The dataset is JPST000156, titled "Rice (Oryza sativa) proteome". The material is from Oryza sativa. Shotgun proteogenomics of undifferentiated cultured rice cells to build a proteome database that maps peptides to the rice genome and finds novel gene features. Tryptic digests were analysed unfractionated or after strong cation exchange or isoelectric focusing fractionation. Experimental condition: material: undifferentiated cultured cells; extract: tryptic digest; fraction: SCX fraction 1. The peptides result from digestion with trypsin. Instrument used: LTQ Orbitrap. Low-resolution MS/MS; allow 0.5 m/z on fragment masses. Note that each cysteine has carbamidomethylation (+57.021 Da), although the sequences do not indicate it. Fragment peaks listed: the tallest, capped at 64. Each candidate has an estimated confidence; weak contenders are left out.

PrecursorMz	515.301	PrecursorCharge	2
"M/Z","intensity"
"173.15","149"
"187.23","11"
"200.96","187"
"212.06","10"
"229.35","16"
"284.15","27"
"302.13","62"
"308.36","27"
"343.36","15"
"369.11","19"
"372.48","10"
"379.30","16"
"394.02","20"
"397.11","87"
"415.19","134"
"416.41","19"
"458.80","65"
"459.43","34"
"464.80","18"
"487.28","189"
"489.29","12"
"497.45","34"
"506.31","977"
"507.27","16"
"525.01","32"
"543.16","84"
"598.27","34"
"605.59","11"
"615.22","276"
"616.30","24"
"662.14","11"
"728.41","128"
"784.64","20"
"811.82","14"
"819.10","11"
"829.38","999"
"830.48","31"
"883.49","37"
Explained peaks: 173.15 (a2), 200.96 (b2), 284.15 (b3-H2O), 302.13 (b3), 308.36 (y6++), 397.11 (b4-H2O), 415.19 (b4), 487.28 (y5), 506.31 (precursor-H2O++), 543.16 (b5), 598.27 (y6-NH3), 615.22 (y6), 616.30 (y6 iso1), 728.41 (y7), 829.38 (y8), 830.48 (y8 iso1), 883.49 (b9)
Best match: TVTIQPSGVK, probability 0.99
Matched intensity: 89%
Order not shown by the fragments: T1-V2, P6-V9